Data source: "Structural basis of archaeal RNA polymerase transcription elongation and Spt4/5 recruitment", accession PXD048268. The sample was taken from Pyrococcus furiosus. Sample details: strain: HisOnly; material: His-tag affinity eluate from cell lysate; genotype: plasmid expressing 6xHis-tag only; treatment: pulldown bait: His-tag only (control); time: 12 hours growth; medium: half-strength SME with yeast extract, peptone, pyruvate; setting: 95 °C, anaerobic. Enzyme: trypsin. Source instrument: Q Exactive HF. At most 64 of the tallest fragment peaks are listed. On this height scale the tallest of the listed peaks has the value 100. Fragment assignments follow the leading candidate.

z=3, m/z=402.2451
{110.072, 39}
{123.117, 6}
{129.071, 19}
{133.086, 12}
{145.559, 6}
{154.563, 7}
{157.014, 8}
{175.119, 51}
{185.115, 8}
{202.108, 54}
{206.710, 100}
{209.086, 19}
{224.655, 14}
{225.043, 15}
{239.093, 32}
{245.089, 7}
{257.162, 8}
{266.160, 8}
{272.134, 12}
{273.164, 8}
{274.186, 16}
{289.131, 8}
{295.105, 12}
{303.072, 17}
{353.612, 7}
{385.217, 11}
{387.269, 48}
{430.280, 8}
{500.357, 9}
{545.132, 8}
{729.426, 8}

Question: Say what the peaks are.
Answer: immonium H (110.072), y1 (175.119), y2-NH3 (257.162), b2 (266.160), y2 (274.186), y3 (387.269), y4 (500.357), y6 (729.426)

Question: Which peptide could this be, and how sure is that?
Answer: HKPLDNLLVR
Confidence in the match: firm

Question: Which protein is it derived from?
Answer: Dipeptide-binding protein (PF0357, Q8U3U8), residues 292 to 301; the same sequence is also encoded elsewhere (other genes: 1).